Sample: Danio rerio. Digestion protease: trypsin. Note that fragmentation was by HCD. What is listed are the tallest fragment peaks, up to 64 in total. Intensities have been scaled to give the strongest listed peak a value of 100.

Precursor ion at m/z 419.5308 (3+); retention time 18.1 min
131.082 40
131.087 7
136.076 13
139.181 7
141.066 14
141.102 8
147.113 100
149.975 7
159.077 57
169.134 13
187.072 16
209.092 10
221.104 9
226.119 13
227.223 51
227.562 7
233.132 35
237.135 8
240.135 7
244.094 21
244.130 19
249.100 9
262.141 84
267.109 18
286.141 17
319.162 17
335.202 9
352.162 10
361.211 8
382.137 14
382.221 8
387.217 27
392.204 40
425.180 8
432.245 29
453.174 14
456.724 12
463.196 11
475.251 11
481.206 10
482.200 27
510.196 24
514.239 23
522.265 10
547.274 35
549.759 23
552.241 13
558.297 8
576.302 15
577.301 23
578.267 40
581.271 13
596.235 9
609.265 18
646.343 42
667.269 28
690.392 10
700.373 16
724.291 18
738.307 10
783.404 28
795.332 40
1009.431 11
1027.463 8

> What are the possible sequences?
TGADEHVDAVDK [0.99]

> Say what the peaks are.
mz,ion
131.082,a2
141.066,b2-H2O
147.113,y1
159.077,b2
187.072,AD internal
237.135,HV internal
244.094,GAD internal
244.130,y2-H2O
249.100,EH-H2O internal
262.141,y2
267.109,EH internal
286.141,VDA internal
352.162,HVD internal
361.211,y3
382.137,DEH internal
392.204,y7²⁺
432.245,y4
453.174,ADEH internal
456.724,y8²⁺
481.206,DEHV internal
514.239,y9²⁺
547.274,y5
549.759,y10²⁺
578.267,y11²⁺
646.343,y6
783.404,y7
1027.463,y9